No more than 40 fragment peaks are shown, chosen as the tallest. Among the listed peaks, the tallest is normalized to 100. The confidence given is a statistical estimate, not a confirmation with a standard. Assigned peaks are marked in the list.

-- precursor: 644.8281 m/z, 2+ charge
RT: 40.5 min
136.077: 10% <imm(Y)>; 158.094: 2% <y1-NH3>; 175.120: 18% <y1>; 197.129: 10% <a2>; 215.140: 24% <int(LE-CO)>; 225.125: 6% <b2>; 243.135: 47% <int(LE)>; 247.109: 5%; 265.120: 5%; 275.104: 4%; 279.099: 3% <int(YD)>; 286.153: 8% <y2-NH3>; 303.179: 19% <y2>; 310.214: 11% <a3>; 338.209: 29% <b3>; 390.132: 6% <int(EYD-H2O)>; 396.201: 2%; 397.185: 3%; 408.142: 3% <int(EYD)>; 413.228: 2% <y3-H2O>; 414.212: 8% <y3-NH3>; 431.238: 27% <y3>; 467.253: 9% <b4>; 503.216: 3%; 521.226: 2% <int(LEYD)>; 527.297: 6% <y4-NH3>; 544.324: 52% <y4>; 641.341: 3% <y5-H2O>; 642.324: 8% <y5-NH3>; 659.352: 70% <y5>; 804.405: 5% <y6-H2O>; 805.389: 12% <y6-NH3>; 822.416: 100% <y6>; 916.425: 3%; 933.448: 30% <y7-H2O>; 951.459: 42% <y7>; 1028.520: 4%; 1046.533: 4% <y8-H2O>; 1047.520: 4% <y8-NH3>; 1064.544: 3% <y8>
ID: [Glu->pyro-Glu]-ELLEYDLQQR (0.75)

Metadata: Proteolysis: trypsin. Instrument: Orbitrap Exploris 480 (fragmentation by HCD).